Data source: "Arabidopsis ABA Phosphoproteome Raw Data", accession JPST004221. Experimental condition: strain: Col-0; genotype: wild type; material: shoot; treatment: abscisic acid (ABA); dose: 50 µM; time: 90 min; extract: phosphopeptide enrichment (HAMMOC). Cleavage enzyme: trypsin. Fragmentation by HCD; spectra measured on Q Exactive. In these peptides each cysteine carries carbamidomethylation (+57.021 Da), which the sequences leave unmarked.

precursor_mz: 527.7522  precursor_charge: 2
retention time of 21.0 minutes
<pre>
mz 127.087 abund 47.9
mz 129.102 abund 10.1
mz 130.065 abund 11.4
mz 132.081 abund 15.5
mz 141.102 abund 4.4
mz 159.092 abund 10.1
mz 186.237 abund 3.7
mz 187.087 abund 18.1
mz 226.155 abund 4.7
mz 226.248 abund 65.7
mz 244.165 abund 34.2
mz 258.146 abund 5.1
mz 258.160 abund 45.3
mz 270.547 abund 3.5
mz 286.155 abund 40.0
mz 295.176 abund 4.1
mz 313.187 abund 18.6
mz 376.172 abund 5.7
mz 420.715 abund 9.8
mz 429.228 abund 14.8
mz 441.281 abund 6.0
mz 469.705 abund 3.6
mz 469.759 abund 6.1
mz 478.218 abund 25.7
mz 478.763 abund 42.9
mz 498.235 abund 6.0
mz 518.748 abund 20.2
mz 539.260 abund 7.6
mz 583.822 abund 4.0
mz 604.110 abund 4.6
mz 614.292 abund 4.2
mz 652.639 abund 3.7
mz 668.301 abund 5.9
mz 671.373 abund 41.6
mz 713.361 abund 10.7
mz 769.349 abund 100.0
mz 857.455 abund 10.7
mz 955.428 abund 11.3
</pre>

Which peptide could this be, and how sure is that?
VWTEKS[+79.9663]PK 99%

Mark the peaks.
- y2, 244.165
- y4, 539.260
- y5, 668.301
- y6, 769.349
- y7, 955.428
- y7^2, 478.218
- b2, 286.155
- y1-18, 129.102
- y2-18, 226.155
- y3-98, 313.187
- y4-98, 441.281
- y6-98, 671.373
- y6-18^2, 376.172
- y7-98, 857.455
- y7-98^2, 429.228
- y7-17^2, 469.705
- b4-18, 498.235
- b6-98, 713.361
- a2, 258.160
- p-98^2, 478.763
- p-18^2, 518.748
- int EK, 258.146
- imm W, 159.092